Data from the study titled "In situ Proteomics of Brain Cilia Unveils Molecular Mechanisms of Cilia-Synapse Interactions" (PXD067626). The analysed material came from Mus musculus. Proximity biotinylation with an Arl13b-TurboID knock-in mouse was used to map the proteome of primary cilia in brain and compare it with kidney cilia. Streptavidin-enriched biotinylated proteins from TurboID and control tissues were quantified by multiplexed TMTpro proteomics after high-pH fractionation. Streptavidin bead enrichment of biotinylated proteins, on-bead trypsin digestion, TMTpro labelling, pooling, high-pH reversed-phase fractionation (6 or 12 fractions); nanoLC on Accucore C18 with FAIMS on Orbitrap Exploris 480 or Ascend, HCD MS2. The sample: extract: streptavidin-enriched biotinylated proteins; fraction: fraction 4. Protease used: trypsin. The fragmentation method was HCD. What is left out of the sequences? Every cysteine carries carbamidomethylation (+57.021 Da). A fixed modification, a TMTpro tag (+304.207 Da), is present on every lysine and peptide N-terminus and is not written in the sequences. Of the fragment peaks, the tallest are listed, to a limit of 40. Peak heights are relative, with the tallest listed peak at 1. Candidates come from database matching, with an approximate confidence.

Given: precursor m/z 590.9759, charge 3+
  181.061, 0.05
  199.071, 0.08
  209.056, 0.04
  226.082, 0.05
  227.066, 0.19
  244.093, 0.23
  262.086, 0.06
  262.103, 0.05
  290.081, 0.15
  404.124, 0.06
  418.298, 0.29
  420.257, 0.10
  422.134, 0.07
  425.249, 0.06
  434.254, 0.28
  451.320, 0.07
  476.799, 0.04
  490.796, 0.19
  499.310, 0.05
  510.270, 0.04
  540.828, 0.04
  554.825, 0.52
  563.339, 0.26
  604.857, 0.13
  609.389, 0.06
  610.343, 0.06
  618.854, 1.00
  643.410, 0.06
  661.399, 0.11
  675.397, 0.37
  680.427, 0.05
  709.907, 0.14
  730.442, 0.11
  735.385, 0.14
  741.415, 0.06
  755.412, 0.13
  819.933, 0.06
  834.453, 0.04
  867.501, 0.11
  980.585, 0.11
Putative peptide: IPQSHIQQICEN [very strong]
PTMs: only the fixed ones | Formula: C69[13C]7H124N20[15N]2O24S | Matched intensity: 69% | Bond coverage: 10 of 11 | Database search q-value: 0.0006 | Taxon: Mus musculus | Neutral mass: 1769.906 Da | Cleavage: one end was not made by the enzyme | Residues the ladder does not order: P2-Q3
Identified fragments: y2-H2O 244.093, int CE-CO 262.086, y2 262.103, int CE 290.081, y3-H2O 404.124, b1 418.298, y3 422.134, b5-H2O(2+) 425.249, b5(2+) 434.254, b6(2+) 490.796, b7(2+) 554.825, b8-NH3(2+) 610.343, b8(2+) 618.854, b3 643.410, b9(2+) 675.397, b4 730.442, b10(2+) 755.412, b11(2+) 819.933, b5 867.501, b6 980.585